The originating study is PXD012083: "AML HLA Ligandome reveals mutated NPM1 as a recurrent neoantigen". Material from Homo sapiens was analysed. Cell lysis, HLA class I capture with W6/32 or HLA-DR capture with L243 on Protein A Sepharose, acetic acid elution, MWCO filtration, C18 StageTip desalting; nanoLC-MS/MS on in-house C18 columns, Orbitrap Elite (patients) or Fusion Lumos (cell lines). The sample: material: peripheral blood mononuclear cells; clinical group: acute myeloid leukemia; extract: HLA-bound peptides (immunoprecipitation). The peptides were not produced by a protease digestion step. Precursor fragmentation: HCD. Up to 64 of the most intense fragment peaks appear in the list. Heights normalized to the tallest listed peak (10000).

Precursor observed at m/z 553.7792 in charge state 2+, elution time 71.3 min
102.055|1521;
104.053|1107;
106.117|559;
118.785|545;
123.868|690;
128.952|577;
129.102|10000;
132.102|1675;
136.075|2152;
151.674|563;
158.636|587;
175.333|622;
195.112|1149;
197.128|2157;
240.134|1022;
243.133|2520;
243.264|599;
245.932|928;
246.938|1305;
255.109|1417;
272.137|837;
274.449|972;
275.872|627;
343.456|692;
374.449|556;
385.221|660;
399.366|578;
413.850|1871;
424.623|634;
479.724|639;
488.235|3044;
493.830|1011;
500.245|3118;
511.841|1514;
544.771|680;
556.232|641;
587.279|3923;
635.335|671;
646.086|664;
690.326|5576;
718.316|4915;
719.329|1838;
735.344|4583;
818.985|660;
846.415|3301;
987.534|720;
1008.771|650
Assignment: DRLDSMKEL
Est. probability: 99%
Modified residues: none | Formula: C45H79N13O17S | Bonds covered: 7 of 8 | Protein match: PAX3- and PAX7-binding protein 1 (PAXBP1, Q9Y5B6) | Protein positions: 397-405 | Neutral mass: 1105.544 Da
Fragment annotation: y1+ = 132.102 | b2+ = 272.137 | b3+ = 385.221 | b4+ = 500.245 | b5+ = 587.279 | b6+ = 718.316 | b7+ = 846.415 | b8++ = 488.235 | y2-H2O+ = 243.133 | b2-NH3+ = 255.109 | b8-NH3++ = 479.724 | a6+ = 690.326 | precursor-H2O++ = 544.771 | imm E = 102.055 | imm M = 104.053